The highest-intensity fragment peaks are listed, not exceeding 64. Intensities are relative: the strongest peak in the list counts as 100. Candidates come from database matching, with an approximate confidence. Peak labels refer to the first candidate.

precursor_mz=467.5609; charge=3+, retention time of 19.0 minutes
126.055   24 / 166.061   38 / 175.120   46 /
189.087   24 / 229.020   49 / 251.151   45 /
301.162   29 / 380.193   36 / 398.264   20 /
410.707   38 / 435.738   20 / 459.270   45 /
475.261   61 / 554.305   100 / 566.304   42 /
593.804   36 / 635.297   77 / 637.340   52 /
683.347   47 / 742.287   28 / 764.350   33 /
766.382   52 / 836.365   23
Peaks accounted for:
175.120  y1
301.162  b3
475.261  y4
566.304  b6
635.297  y5
637.340  b7
766.382  b8
Call: GSRPPAAEC[+57.0215]ATQR
Posterior probability: 0.99
Theoretical neutral mass: 1399.6626 Da
Precursor error: -1.3 ppm
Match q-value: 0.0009
Protein match: Phenylalanine--tRNA ligase, mitochondrial (FARS2, O95363)
Species: Homo sapiens
Precursor neutral mass: 1399.661 Da
Cleavage: one end was not made by the enzyme

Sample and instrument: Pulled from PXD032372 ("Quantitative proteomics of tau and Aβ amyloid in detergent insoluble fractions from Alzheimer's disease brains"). The sample under study is from Homo sapiens. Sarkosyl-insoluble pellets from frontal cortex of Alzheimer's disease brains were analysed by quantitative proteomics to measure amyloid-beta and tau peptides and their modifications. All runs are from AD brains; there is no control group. Cleaved with trypsin. Run on Orbitrap Eclipse, fragmented with HCD.